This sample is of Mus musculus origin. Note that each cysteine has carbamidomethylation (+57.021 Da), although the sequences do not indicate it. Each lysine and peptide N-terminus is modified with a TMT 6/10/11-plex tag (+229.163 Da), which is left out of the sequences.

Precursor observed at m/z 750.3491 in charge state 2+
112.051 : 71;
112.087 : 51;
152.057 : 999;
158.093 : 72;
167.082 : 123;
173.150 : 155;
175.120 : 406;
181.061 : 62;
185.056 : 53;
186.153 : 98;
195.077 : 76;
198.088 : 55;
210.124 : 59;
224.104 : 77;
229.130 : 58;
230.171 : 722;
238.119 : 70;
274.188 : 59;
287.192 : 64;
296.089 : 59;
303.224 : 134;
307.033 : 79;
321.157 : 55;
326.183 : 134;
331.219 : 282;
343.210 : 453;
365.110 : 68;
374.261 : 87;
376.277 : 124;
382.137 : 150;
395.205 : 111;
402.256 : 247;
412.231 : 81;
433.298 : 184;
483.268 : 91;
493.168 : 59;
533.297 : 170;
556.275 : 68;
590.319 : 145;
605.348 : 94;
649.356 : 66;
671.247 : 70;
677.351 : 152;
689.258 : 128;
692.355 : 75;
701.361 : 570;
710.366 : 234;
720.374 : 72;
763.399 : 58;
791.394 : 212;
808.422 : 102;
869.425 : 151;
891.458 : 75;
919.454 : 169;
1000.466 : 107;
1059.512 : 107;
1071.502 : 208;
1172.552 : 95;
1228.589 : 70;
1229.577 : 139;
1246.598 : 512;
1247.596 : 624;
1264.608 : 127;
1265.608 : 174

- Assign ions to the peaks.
  112.09 Imm-R-NH3
158.09 y_1-NH3
175.12 y_1
229.13 y_2-NH3
230.17 cleaved tag
303.22 a_1
326.18 y_3-NH3
331.22 b_1
343.21 y_3
374.26 a_2
402.26 b_2
412.23 y_4-H3PO4
483.27 y_5-H3PO4
533.30 b_3
590.32 b_4
649.36 a_5
677.35 b_5
701.36 p-H3PO4^2
763.40 a_6
791.39 b_6
869.43 y_9-H3PO4
891.46 a_7
919.45 b_7
1000.47 y_10-H3PO4
1059.51 b_9-H3PO4
1071.50 y_11-H3PO4

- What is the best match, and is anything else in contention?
  1) TAMGSNQAS[+79.9663]PAR	near certain, 99%